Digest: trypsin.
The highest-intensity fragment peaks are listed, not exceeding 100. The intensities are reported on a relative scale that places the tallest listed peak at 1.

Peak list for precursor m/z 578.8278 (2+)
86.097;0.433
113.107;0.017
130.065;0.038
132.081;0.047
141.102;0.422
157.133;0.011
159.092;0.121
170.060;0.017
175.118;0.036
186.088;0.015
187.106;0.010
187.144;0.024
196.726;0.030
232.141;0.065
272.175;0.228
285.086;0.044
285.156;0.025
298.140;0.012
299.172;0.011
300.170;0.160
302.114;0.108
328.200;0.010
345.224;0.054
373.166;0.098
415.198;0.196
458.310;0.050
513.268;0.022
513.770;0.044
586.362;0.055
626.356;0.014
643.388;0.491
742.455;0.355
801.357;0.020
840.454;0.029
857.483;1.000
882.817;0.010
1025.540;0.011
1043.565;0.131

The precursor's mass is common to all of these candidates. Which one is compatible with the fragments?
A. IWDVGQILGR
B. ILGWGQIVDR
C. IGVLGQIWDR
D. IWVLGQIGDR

A fits best. Per candidate, the matched b and y ions number 11 for A, 2 for B, 2 for C and 4 for D.

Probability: 99%
Annotated peaks:
ion	m/z
immonium L/I	86.097
immonium W	159.092
y1	175.118
int GQ	186.088
y2	232.141
a2	272.175
int VGQ	285.156
int GQI	299.172
b2	300.170
int WD	302.114
y3-NH3	328.200
y3	345.224
b3	415.198
y4	458.310
y9-NH3++	513.770
y5	586.362
y6-NH3	626.356
y6	643.388
y7	742.455
y8-NH3	840.454
y8	857.483
y9	1043.565